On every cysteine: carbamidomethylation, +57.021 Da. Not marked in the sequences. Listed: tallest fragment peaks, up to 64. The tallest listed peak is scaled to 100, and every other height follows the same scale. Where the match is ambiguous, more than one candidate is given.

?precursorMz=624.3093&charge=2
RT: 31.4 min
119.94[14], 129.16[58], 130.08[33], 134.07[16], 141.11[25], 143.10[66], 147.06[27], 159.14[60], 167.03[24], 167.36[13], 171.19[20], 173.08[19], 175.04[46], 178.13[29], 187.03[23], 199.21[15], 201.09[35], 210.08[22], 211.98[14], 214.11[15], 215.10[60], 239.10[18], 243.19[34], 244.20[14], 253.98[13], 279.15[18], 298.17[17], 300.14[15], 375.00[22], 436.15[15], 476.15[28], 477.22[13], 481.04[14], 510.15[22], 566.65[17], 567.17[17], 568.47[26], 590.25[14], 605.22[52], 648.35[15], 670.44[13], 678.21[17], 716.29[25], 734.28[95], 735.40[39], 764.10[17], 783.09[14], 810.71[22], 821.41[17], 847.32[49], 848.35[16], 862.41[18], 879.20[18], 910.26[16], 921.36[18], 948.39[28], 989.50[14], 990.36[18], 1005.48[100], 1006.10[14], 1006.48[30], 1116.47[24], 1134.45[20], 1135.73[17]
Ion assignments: [(175.04, "y1 +R"), (375.00, "y3 +EA"), (476.15, "y4 +T"), (605.22, "y5 +E"), (734.28, "y6 +E"), (847.32, "y7 +L"), (948.39, "y8 +T"), (1005.48, "y9 +G"), (1134.45, "y10 +E"), (243.19, "b2 +LE"), (300.14, "b3 +G"), (716.29, "y6-H2O"), (1116.47, "y10-H2O"), (215.10, "a2"), (735.40, "y6 isotope"), (848.35, "y7 isotope")]
Peptide candidates: {"LEGTLEETEAR": "99%"}
Modifications: none | Calculated monoisotopic mass: 1246.6041 Da | Bonds covered: 9 of 10 | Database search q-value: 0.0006 | Residues whose order the peaks leave open: E9-A10

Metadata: Digestion was done with trypsin. Peptides were fragmented with HCD. Fragment tolerance: 0.5 m/z.